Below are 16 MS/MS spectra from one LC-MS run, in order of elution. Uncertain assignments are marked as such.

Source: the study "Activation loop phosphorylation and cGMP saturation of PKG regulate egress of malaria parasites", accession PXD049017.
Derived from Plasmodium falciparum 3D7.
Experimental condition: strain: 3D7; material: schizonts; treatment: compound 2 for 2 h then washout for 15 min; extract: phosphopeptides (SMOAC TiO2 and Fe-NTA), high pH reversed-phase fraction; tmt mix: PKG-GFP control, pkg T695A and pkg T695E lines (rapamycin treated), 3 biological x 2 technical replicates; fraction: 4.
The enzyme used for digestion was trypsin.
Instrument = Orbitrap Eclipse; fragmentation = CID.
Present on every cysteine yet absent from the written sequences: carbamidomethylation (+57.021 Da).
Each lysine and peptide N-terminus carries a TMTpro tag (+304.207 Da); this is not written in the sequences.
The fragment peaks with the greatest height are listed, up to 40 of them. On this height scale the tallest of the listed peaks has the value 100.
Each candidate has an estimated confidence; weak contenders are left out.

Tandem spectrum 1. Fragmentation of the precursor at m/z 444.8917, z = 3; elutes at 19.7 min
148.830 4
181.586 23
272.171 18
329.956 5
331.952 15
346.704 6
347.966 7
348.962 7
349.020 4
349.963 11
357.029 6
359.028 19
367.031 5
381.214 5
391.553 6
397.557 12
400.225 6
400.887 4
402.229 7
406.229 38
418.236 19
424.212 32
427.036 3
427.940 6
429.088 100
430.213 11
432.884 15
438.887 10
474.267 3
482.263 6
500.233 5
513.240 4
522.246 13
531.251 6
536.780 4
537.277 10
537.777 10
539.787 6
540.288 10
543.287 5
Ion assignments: 272.171 is y2, 474.267 is y4, 346.704 is b4++, 531.251 is b7++, 543.287 is y5-H3PO4, 381.214 is b5-H3PO4++, 482.263 is b7-H3PO4++, 522.246 is b7-H2O++, 438.887 is precursor-H2O+++
Assignment: SSGRS(ph)TTPR
Posterior probability: 70%
Close rivals: SSGRSTT(ph)PR (confidence 10%); anything else (confidence 20%)

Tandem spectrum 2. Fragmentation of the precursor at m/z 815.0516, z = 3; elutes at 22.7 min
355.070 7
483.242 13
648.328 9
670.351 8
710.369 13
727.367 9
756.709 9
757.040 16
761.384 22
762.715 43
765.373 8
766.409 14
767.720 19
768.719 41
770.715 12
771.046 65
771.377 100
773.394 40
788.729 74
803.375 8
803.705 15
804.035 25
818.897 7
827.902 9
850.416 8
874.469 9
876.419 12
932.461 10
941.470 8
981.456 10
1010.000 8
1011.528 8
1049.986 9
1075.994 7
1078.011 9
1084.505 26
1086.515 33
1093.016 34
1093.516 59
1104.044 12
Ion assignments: 483.242 is y4, 710.369 is y6, 761.384 is b4, 874.469 is b5, 1011.528 is b6
Assignment: NNNNIHGNRNS(ph)NNIHGNR
Posterior probability: 90%
Mods: phosphorylation on S11; Calculated mass: 2442.1335 Da; Precursor error: -0.2 ppm; Cleavages seen: 5 of 17

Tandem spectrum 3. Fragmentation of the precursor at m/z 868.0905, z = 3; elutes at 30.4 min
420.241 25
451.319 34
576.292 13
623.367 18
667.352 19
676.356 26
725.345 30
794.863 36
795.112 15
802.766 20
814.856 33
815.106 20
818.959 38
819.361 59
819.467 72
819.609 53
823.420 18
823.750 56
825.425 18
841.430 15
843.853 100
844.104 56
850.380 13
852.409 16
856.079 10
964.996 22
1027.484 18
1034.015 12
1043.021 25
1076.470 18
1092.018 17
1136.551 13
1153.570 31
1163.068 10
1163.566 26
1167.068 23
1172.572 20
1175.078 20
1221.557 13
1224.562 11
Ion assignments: 451.319 is y1, 623.367 is y3, 1153.570 is y8, 964.996 is y12++, 1092.018 is y14++, 420.241 is b1, 725.345 is b7++, 1076.470 is b14++, 1136.551 is y8-NH3, 1043.021 is y14-H3PO4++, 576.292 is b3-H3PO4, 676.356 is b7-H3PO4++, 1027.484 is b14-H3PO4++
Assignment: DSS(ph)NKNDNSSNQGDK
Posterior probability: 70%
Close rivals: DS(ph)SNKNDNSSNQGDK (confidence 20%)

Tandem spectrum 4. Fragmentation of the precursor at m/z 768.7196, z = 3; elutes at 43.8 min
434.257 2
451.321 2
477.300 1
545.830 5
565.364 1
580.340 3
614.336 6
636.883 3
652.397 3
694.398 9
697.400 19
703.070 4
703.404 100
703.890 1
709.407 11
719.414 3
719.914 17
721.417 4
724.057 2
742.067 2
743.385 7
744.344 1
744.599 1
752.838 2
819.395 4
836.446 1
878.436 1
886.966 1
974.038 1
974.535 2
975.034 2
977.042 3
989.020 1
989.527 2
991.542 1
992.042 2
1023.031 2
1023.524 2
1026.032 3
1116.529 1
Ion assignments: 451.321 is y1, 565.364 is y2, 652.397 is y3, 819.395 is y4, 434.257 is b1, 477.300 is b3++, 545.830 is b4++, 743.385 is b7++, 721.417 is y4-H3PO4, 836.446 is y5-H3PO4, 1116.529 is y7-H3PO4, 886.966 is y10-H3PO4++, 580.340 is b5-H3PO4++, 636.883 is b6-H3PO4++, 694.398 is b7-H3PO4++, 878.436 is b10-H3PO4++
Assignment: ESKHS(ph)LDS(ph)SNK
Posterior probability: 90%
Close rivals: ESKHS(ph)LDSS(ph)NK (confidence 10%)
Mods: phosphorylation on S5 and phosphorylation on S8; Calculated mass: 2303.1381 Da; Precursor error: -0.5 ppm; Cleavages seen: 7 of 10

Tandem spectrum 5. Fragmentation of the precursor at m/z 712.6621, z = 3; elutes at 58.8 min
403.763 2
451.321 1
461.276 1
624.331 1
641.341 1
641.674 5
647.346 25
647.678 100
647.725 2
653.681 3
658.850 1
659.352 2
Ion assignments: 451.321 is y1, 403.763 is y4++, 461.276 is y5++, 658.850 is y8-H3PO4++, 624.331 is b3-H3PO4, 659.352 is y8-H3PO4++ M+1
Assignment: SYS(ph)YYS(ph)DRAQK
Posterior probability: 40%
Close rivals: S(ph)YSYYS(ph)DRAQK (confidence 30%); anything else (confidence 30%)

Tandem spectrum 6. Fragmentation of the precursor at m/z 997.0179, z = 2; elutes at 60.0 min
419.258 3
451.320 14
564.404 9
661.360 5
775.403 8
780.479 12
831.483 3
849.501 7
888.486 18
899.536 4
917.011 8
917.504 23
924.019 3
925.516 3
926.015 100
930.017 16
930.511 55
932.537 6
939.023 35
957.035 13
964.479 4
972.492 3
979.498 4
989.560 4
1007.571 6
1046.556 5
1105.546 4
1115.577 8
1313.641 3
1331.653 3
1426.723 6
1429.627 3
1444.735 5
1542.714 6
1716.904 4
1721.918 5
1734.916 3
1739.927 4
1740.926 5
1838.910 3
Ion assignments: 451.320 is y1, 564.404 is y2, 780.479 is y4, 1105.546 is y7, 419.258 is b1, 661.360 is b3, 775.403 is b4, 888.486 is b5, 1046.556 is b7, 1429.627 is b10, 1542.714 is b11, 849.501 is y5-H3PO4, 1007.571 is y7-H3PO4, 1115.577 is b8-H3PO4, 1331.653 is b10-H3PO4, 1444.735 is b11-H3PO4
Assignment: NNQNLGTS(ph)SELK
Posterior probability: 98%
Mods: phosphorylation on S8; Calculated mass: 1992.0174 Da; Precursor error: +1.9 ppm; Cleavages seen: 8 of 11

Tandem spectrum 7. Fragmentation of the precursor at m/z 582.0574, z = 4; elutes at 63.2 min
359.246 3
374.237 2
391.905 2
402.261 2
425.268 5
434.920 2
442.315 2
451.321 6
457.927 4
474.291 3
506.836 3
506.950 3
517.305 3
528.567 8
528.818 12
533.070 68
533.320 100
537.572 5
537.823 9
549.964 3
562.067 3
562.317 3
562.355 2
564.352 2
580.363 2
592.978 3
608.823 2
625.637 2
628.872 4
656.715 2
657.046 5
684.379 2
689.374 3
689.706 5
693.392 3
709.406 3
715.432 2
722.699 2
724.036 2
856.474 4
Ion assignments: 451.321 is y1, 580.363 is y2, 709.406 is y3, 856.474 is y4, 391.905 is b4+++, 434.920 is b5+++, 625.637 is b9+++, 562.355 is y2-H2O
Assignment: S(ph)IKRES(ph)FEEK
Posterior probability: 90%
Mods: phosphorylation on S1 and phosphorylation on S6; Calculated mass: 2324.2000 Da; Precursor error: +0.2 ppm; Cleavages seen: 6 of 9

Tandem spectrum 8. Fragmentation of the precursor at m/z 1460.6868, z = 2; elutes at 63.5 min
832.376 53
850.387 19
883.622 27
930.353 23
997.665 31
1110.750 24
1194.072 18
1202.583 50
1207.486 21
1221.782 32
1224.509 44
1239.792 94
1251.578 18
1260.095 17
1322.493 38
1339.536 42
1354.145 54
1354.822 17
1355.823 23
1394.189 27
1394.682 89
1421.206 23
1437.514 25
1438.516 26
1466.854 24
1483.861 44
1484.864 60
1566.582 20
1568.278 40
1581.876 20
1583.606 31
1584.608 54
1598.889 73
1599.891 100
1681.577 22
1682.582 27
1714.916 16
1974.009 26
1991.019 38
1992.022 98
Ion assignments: 883.622 is y2, 997.665 is y3, 1110.750 is y4, 1239.792 is y5, 1354.822 is y6, 1483.861 is y7, 1598.889 is y8, 1991.019 is y11, 930.353 is b5, 1322.493 is b8, 1437.514 is b9, 1681.577 is b11, 1221.782 is y5-H2O, 1974.009 is y11-NH3, 832.376 is b5-H3PO4, 1224.509 is b8-H3PO4, 1339.536 is b9-H3PO4, 1583.606 is b11-H3PO4, 1355.823 is y6 M+1, 1438.516 is b9 M+1, 1484.864 is y7 M+1, 1584.608 is b11-H3PO4 M+1, 1599.891 is y8 M+1, 1682.582 is b11 M+1
Assignment: DNNS(ph)DNYDDEDELNKK
Posterior probability: 99%
Mods: phosphorylation on S4; Calculated mass: 2919.3593 Da; Precursor error: -0.1 ppm; Cleavages seen: 8 of 15

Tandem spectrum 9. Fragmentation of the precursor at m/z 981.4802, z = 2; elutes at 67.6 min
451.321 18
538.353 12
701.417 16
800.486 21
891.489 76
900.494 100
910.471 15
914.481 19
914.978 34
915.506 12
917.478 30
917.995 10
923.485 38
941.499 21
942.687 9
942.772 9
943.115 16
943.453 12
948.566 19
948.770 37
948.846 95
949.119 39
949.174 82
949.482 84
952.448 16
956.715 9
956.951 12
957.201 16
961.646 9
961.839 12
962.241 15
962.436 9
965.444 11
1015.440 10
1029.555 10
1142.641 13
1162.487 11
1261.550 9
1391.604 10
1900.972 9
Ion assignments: 451.321 is y1, 538.353 is y2, 701.417 is y3, 800.486 is y4, 915.506 is y5, 1029.555 is y6, 1142.641 is y7, 1162.487 is b7, 1261.550 is b8, 949.482 is b6-H3PO4
Assignment: NM(ox)SS(ph)LNDVYSK
Posterior probability: 60%
Close rivals: NM(ox)S(ph)SLNDVYSK (confidence 35%)

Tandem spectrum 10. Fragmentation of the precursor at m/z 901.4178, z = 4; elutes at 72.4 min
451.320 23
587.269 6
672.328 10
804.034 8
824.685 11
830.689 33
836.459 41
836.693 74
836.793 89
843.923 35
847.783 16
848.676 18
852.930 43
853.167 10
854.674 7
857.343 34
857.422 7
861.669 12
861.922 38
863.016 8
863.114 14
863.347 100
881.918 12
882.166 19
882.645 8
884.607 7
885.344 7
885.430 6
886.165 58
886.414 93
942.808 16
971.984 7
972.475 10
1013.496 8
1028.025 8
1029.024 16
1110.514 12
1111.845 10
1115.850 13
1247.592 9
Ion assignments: 451.320 is y1, 672.328 is b3, 1013.496 is b6, 587.269 is b7++, 1028.025 is y15-H3PO4++, 857.343 is b11-NH3++
Assignment: HDDNNICNYLS(ph)HNEGENVIEREDK
Posterior probability: 55%
Close rivals: HDDNNICNY(ph)LSHNEGENVIEREDK (confidence 5%); anything else (confidence 40%)

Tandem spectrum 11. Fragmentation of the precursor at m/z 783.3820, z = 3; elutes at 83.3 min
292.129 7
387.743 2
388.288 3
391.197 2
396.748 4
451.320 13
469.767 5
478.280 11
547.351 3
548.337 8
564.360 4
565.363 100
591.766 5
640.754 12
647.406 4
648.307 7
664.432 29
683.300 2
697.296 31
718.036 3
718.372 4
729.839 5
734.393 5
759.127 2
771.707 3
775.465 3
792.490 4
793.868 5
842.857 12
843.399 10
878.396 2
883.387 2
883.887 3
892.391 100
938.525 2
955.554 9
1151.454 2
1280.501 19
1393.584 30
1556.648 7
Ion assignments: 451.320 is y1, 565.363 is y2, 664.432 is y3, 792.490 is y4, 396.748 is y4++, 955.554 is y5, 478.280 is y5++, 1151.454 is b7, 1280.501 is b8, 1393.584 is b9, 1556.648 is b10, 547.351 is y2-H2O, 548.337 is y2-NH3, 647.406 is y3-NH3, 775.465 is y4-NH3, 938.525 is y5-NH3, 469.767 is y5-NH3++, 292.129 is internal YQ, 391.197 is internal YQV
Assignment: NATYS(ph)DDEIYQVNK
Posterior probability: 70%
Close rivals: NAT(ph)YSDDEIYQVNK (confidence 30%)

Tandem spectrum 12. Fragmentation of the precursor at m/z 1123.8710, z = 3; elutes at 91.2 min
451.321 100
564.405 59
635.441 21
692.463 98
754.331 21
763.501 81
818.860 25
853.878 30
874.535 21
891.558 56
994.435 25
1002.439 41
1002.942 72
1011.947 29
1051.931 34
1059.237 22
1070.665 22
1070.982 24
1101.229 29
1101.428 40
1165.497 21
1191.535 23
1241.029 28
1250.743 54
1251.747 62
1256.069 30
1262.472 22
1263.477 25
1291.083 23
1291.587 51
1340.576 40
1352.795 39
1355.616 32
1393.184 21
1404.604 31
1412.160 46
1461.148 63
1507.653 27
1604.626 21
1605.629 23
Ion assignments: 451.321 is y1, 564.405 is y2, 635.441 is y3, 692.463 is y4, 763.501 is y5, 891.558 is y6, 1250.743 is y9, 1262.472 is b7, 1604.626 is b10, 874.535 is y6-NH3, 1251.747 is y9 M+1, 1263.477 is b7 M+1, 1605.629 is b10 M+1
Assignment: SDHEMY(ph)DNIDAGASQTYPVQAGAIK
Posterior probability: 55%
Close rivals: S(ph)DHEMYDNIDAGASQTYPVQAGAIK (confidence 15%); SDHEMYDNIDAGAS(ph)QTYPVQAGAIK (confidence 10%); SDHEMYDNIDAGASQT(ph)YPVQAGAIK (confidence 5%)

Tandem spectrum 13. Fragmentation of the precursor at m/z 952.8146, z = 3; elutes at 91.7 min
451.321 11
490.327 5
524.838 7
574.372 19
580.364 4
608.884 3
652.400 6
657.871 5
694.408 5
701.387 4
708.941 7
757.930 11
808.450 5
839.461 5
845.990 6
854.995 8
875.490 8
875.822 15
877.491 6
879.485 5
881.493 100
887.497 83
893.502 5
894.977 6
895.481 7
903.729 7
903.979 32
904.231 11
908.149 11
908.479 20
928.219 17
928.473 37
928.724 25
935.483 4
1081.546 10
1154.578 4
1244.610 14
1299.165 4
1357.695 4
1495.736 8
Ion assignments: 451.321 is y1, 580.364 is y2, 694.408 is y3, 808.450 is y4, 895.481 is y5, 1081.546 is y7, 1244.610 is y8, 1357.695 is y9, 490.327 is b3++, 935.483 is y6-NH3, 524.838 is b4-H3PO4++, 574.372 is b5-H3PO4++, 657.871 is b6-H3PO4++, 701.387 is b7-H3PO4++, 757.930 is b8-H3PO4++, 839.461 is b9-H3PO4++, 903.979 is b10-H3PO4++, 1154.578 is b15-H3PO4++
Assignment: EKLS(ph)VS(ph)SIYEGSNNEK
Posterior probability: 90%
Close rivals: EKLS(ph)VSS(ph)IYEGSNNEK (confidence 5%)
Mods: phosphorylation on S4 and phosphorylation on S6; Calculated mass: 2855.4177 Da; Precursor error: +1.5 ppm; Cleavages seen: 9 of 15

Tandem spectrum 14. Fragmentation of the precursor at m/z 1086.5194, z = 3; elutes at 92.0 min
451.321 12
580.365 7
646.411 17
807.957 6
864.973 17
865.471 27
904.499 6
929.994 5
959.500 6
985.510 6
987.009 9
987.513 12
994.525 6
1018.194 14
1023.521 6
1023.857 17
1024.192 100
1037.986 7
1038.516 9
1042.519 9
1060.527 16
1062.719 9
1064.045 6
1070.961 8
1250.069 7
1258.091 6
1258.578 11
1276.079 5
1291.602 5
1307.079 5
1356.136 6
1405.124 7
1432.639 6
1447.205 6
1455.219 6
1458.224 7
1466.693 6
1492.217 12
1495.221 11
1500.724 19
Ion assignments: 451.321 is y1, 580.365 is y2, 959.500 is y5, 646.411 is b3, 904.499 is b5, 864.973 is b9++, 865.471 is b9++ M+1
Assignment: LLDEEYNKDENCS(ph)SYEEK
Posterior probability: 80%
Close rivals: LLDEEYNKDENCSS(ph)YEEK (confidence 5%); anything else (confidence 15%)

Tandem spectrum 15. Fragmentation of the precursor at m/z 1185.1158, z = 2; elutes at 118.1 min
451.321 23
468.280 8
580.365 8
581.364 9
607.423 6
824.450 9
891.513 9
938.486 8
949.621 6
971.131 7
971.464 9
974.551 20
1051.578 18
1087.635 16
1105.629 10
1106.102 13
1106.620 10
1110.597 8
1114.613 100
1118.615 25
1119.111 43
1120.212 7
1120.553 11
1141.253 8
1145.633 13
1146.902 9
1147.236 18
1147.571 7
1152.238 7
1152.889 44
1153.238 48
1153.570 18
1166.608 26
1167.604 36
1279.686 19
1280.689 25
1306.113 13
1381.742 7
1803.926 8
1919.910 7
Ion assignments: 451.321 is y1, 580.365 is y2, 468.280 is b1, 581.364 is b2, 824.450 is b4, 938.486 is b5, 1051.578 is b6, 1166.608 is b7, 1279.686 is b8, 891.513 is y5-H3PO4, 1167.604 is b7 M+1, 1280.689 is b8 M+1
Assignment: YINENIDLTS(ph)ELEK
Posterior probability: 95%
Mods: phosphorylation on S10; Calculated mass: 2368.2060 Da; Precursor error: +4.7 ppm; Cleavages seen: 9 of 13

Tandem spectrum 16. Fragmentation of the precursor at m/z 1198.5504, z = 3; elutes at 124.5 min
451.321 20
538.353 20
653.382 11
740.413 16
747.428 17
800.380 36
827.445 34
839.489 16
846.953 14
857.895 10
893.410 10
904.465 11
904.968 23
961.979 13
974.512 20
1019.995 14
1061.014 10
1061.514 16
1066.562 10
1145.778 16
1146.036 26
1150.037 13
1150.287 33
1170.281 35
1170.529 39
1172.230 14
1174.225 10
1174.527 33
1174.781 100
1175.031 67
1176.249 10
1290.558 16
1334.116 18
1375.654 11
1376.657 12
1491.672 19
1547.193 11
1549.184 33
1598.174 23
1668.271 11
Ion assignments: 451.321 is y1, 1066.562 is y6, 846.953 is y11++, 904.465 is y12++, 961.979 is y13++, 1375.654 is b9, 1061.014 is y15-H3PO4++, 904.968 is y12++ M+1, 1061.514 is y15-H3PO4++ M+1, 1376.657 is b9 M+1
Assignment: VGSYFCEIDT(ph)DDDIIERDEEEVEK
Posterior probability: 80%
Close rivals: anything else (confidence 20%)